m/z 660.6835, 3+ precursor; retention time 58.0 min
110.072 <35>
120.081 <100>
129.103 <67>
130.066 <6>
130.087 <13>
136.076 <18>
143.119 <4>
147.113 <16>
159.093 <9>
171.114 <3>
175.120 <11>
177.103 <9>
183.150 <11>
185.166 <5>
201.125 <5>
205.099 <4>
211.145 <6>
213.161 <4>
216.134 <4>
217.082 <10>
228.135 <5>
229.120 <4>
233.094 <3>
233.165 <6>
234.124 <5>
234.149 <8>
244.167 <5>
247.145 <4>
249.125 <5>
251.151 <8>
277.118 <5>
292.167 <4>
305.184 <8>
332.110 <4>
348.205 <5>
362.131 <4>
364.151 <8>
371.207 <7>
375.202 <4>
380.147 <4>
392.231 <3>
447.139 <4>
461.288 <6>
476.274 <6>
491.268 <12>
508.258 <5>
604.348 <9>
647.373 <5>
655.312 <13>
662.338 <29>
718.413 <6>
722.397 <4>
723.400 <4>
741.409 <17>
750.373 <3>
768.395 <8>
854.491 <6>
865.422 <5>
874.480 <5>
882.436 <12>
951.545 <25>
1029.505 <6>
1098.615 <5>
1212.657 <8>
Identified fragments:
147.113	y1
234.149	y2
305.184	y3
491.268	y4
604.348	y5
741.409	y6
371.207	y6++
854.491	y7
951.545	y8
476.274	y8++
1098.615	y9
1212.657	y10
292.167	b2
655.312	b5
768.395	b6
882.436	b7
1029.505	b8
129.103	y1-H2O
130.087	y1-NH3
216.134	y2-H2O
723.400	y6-H2O
183.150	internal PI-CO
211.145	internal PI
217.082	internal SE
228.135	internal IN
249.125	internal EF-CO
251.151	internal IH
277.118	internal EF
348.205	internal PIH
364.151	internal SEF
375.202	internal FIN
380.147	internal YSE
461.288	internal PIHL
647.373	internal PIHLW
110.072	Imm-H
120.081	Imm-F
136.076	Imm-Y
159.093	Imm-W
Proposed sequence: KYSEFINFPIHLWASK
Estimated confidence: fair, 75%
Alternative assignments: none close
Measured neutral mass: 1979.029 Da

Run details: Digestion protease: trypsin. Fragmentation: HCD.